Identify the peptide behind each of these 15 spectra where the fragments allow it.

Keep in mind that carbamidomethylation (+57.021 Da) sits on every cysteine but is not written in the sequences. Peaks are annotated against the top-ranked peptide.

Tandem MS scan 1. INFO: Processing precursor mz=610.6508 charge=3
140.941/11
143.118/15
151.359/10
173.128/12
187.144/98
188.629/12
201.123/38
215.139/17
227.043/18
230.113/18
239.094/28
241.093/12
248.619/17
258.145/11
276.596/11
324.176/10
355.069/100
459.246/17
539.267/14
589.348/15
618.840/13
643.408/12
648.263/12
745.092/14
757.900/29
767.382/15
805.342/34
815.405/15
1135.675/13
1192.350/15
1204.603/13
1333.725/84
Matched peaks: 589.348 [y5], 757.900 [y13^2], 815.405 [y14^2 +D], 201.123 [b2 +VT], 173.128 [a2]
Putative peptide: VTDPTLAHCFVGLFPR (prob. 0.60)

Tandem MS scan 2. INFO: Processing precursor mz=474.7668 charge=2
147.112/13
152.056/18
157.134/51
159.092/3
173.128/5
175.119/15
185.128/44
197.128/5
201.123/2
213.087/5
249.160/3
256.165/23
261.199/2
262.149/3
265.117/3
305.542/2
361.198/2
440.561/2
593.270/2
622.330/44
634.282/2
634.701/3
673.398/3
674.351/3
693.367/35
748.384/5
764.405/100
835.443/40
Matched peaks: 175.119 [y1 +R], 262.149 [y2 +S], 622.330 [y5 +FNV], 693.367 [y6 +A], 764.405 [y7 +A], 835.443 [y8 +A], 185.128 [b2 +LA], 256.165 [b3 +A], 157.134 [a2]
Putative peptide: LAAAFNVSR (prob. 0.99)

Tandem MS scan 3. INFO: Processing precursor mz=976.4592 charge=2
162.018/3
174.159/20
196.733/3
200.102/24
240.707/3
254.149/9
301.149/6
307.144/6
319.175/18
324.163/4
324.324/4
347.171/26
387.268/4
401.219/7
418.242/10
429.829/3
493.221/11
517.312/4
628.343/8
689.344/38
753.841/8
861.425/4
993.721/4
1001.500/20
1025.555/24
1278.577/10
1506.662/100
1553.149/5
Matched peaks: 307.144 [y2 +CK], 493.221 [y3 +W], 689.344 [y5 +PV], 861.425 [y7 +TA], 1278.577 [y11], 1506.662 [y13 +PM], 753.841 [y13^2], 200.102 [b3 +GAA], 347.171 [b4 +F], 319.175 [a4], 301.149 [internal QTA]
Putative peptide: GAAFVPMSDSQTAPVWCK (prob. 0.90)

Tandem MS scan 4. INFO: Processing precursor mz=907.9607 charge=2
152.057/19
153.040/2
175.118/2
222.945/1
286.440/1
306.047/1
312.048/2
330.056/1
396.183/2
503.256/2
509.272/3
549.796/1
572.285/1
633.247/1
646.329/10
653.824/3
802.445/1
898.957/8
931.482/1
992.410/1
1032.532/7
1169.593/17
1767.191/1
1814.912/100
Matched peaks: 175.118 [y1 +R], 802.445 [y7], 931.482 [y8 +E], 1032.532 [y9 +T], 1169.593 [y10 +H], 653.824 [y11^2 +H], 396.183 [b4], 509.272 [b5 +L], 646.329 [b6 +H], 898.957 [precursor-H2O^2], 1814.912 [precursor]
Putative peptide: (pyro)-QIGNLHHTEEISNLAR (prob. 0.90)

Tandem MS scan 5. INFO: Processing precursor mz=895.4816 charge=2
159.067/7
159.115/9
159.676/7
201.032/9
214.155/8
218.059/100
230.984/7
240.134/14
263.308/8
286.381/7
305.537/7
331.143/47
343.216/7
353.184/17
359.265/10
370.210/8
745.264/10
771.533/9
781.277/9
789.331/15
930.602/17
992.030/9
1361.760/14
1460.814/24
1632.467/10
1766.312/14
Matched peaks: 359.265 [y3 +IVK], 771.533 [y7], 218.059 [b2 +GC], 331.143 [b3 +I]
Putative peptide: GCIVDANMSALSLVIVK (prob. 0.90)

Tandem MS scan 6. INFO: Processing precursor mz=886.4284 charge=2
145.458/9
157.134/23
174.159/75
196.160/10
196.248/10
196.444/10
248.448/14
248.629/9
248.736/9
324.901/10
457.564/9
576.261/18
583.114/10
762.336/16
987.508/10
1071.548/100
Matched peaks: 576.261 [y5], 762.336 [y6 +W], 1071.548 [y9 +PVL], 157.134 [a2]
Putative peptide: AIEDSGQPVLWADENK (prob. 0.60)

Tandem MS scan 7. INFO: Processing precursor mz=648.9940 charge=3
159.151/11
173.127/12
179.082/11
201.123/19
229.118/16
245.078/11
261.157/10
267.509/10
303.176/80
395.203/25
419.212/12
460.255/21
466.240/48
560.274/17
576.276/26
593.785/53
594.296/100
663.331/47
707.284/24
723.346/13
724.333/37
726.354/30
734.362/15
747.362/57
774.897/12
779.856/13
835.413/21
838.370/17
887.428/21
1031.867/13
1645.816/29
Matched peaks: 303.176 [y2 +QR], 576.276 [y5 +SAD], 593.785 [y11^2], 726.354 [y14^2 +PPA], 774.897 [y15^2 +P], 1645.816 [y16 +P], 887.428 [y8-H2O], 460.255 [internal PPPPA]
Putative peptide: ADLPPPPAPPSLSESADQR (prob. 0.90)

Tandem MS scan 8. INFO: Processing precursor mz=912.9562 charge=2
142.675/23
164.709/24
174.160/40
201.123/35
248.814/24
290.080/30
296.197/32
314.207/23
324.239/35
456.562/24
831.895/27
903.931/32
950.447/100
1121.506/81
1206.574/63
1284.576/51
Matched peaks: 950.447 [y9], 1121.506 [y11 +GN], 1284.576 [y12 +Y], 201.123 [b2 +IS], 314.207 [b3 +L], 296.197 [b3-H2O]
Putative peptide: ISLVQYGNPNGFSAMAR (prob. 0.90)

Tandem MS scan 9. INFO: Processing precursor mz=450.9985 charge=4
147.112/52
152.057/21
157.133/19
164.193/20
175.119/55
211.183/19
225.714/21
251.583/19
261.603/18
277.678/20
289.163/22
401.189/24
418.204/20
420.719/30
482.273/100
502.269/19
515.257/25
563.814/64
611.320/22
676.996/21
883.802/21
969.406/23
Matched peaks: 175.119 [y1 +R], 289.163 [y2 +N], 418.204 [y3 +E], 515.257 [y4 +P], 482.273 [b4], 502.269 [b9^2]
Putative peptide: VREPVDGIHLVAPENR (prob. 0.90)

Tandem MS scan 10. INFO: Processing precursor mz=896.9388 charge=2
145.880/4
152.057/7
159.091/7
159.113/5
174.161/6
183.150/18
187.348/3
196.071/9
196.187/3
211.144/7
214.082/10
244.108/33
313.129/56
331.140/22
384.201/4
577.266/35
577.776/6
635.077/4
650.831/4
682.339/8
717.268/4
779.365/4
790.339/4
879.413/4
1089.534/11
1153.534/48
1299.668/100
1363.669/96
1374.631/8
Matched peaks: 1153.534 [y10], 577.266 [y10^2], 1363.669 [y12 +PL], 682.339 [y12^2], 244.108 [b2 +GW], 331.140 [b3 +S], 1089.534 [y10-CH4SO], 1299.668 [y12-CH4SO], 313.129 [b3-H2O], 183.150 [internal PL-CO], 211.144 [internal PL], 159.091 [W immonium]
Putative peptide: GWSVPLPIM(ox)ANSDFSR (prob. 0.90)

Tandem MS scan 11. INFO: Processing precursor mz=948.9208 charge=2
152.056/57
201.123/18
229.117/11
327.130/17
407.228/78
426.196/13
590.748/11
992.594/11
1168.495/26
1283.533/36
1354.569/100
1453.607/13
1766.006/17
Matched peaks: 407.228 [y3 +PYK], 1168.495 [y10], 1283.533 [y11 +D], 1354.569 [y12 +A], 1453.607 [y13 +V], 229.117 [b2 +VE], 426.196 [b4-H2O], 201.123 [a2]
Putative peptide: VENTVADSSDDEIDPYK (prob. 0.90)

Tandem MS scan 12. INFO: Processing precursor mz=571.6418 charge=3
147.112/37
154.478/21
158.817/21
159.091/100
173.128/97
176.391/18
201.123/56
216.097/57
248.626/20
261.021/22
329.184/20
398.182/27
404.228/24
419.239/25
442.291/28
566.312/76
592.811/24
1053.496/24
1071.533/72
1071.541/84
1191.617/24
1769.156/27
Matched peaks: 419.239 [y3 +PFR], 566.312 [y4 +F], 1071.533 [y9], 592.811 [y10^2 +I], 201.123 [b2 +SL], 173.128 [a2], 329.184 [internal LSQ]
Putative peptide: SLSQLIGPDVHFPFR (prob. 0.90)

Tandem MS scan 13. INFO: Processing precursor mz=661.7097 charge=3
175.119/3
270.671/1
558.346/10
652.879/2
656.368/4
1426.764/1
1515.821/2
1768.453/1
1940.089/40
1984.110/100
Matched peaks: 175.119 [y1 +R], 558.346 [y4 +QVR], 1515.821 [y13]
Putative peptide: TPIRPDLVSFIADQVRR (prob. 0.60)

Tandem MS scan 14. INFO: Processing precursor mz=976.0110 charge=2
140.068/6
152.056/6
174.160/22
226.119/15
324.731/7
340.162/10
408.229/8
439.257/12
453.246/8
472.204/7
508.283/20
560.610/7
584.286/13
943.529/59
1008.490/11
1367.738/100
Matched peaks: 943.529 [y8], 1367.738 [y12], 453.246 [b4], 584.286 [b5 +M], 1008.490 [b9], 226.119 [internal PQ], 340.162 [internal PQN], 439.257 [internal PIID]
Putative peptide: LPQNMPQAQPIIDMVQK (prob. 0.60)

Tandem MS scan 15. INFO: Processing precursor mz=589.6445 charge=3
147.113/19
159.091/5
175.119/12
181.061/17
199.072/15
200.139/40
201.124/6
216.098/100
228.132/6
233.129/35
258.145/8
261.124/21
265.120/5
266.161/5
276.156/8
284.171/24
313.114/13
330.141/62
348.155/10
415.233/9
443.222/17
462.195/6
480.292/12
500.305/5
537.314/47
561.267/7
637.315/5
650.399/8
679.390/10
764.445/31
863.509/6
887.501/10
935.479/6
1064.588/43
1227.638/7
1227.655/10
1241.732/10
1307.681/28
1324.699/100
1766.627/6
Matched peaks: 147.113 [y1 +K], 284.171 [y2 +H], 480.292 [y4 +PV], 537.314 [y5 +G], 650.399 [y6 +I], 764.445 [y7 +N], 863.509 [y8 +V], 1064.588 [y10 +SN], 1227.655 [y11 +Y], 1324.699 [y12 +P], 216.098 [b2 +SQ], 330.141 [b3 +N], 443.222 [b4 +I], 266.161 [y2-H2O], 1307.681 [y12-NH3], 199.072 [b2-NH3], 313.114 [b3-NH3], 415.233 [a4], 200.139 [internal NI-CO], 228.132 [internal NI], 233.129 [internal PY-CO], 261.124 [internal PY], 348.155 [internal PYS], 462.195 [internal PYSN], 561.267 [internal PYSNV]
Putative peptide: SQNIPYSNVNIGPVHK (prob. 0.99)

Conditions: The sample was prepared from Caenorhabditis elegans. Protease for the digest: trypsin. Spectra from Q Exactive. Fragments with a clear isotope pattern were recalculated as singly charged ions.